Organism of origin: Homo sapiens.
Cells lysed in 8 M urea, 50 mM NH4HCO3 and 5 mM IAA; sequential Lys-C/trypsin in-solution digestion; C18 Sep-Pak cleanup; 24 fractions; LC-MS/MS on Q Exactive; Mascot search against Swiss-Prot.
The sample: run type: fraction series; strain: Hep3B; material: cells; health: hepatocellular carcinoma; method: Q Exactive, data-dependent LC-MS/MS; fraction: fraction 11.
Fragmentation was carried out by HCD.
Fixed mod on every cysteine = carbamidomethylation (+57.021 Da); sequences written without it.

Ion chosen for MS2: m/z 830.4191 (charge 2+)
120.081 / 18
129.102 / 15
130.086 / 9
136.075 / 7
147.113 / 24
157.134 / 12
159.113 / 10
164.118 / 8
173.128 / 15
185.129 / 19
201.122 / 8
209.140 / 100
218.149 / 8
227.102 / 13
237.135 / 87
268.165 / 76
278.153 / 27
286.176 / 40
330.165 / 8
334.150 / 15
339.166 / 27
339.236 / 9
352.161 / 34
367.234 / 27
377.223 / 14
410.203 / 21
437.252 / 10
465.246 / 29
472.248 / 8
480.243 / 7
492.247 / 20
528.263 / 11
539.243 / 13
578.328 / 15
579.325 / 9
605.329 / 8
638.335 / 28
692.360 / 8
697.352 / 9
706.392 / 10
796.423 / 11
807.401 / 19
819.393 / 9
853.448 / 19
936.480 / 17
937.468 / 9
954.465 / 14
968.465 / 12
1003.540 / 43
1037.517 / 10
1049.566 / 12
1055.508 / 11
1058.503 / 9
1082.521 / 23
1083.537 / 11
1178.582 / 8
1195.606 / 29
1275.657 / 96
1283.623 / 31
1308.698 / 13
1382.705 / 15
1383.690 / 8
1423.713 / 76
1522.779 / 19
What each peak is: 147.113 (y1 +K), 278.153 (y2 +M), 377.223 (y3 +V), 492.247 (y4 +D), 605.329 (y5 +L), 706.392 (y6 +T), 853.448 (y7 +F), 968.465 (y8 +D), 1082.521 (y9 +N), 1195.606 (y10 +L), 1308.698 (y11 +I), 1423.713 (y12 +D), 1522.779 (y13 +V), 237.135 (b2 +HV), 352.161 (b3 +D), 465.246 (b4 +I), 578.328 (b5 +L), 807.401 (b7 +ND), 954.465 (b8 +F), 1055.508 (b9 +T), 528.263 (b9(2+)), 1283.623 (b11 +LD), 1382.705 (b12 +V), 129.102 (y1-18), 130.086 (y1-17), 1178.582 (y10-17), 334.150 (b3-18), 1037.517 (b9-18), 209.140 (a2), 437.252 (a4), 330.165 (int TLD), 120.081 (imm(F))
Candidates, best first:
1) HVDILNDFTLDVMK - 90%
Modifications: none; Explained intensity: 55%; Bonds covered: 13 of 13; Neutral mass: 1658.824 Da; Order not shown by the fragments: none